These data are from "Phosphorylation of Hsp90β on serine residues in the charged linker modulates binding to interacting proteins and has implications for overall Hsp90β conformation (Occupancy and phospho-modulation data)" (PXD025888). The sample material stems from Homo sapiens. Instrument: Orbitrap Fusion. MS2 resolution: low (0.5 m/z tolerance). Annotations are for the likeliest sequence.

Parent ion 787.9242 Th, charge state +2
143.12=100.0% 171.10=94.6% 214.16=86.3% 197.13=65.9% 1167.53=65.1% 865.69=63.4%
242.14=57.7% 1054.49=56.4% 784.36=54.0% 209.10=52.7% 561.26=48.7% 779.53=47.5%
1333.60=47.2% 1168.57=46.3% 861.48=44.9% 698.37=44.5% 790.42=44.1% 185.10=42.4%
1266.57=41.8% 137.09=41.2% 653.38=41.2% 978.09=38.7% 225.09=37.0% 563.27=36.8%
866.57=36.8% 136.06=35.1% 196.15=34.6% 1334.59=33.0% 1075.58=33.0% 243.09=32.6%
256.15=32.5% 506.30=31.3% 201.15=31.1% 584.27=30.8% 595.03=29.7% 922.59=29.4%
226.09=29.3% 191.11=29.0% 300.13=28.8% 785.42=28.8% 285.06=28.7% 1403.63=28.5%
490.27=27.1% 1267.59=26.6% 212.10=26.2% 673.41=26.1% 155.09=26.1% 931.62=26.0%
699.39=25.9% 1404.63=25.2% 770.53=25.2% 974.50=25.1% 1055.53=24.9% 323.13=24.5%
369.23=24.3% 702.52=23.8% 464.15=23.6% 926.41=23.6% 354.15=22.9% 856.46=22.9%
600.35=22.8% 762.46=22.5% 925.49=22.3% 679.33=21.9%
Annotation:
155.09	y1
256.15	y2
369.23	y3
506.30	y4
653.38	y5
790.42	y6
861.48	y7
974.50	y8
1075.58	y9
1333.60	y11
242.14	b2
785.42	b7
922.59	b8
137.09	y1-H2O
225.09	b2-NH3
354.15	b3-NH3
584.27	b5-NH3
1403.63	b12-NH3
214.16	a2
1334.59	y11+i
1404.63	b12-NH3+i
Peptide candidates:
#1 QIEETLAHFHLTK(+8): near certain
Mods: a heavy SILAC label on K13
Calculated mass: 1573.8344 Da
Precursor error: -0.3 ppm
Cleavages seen: 10 of 12
Precursor neutral mass: 1573.834 Da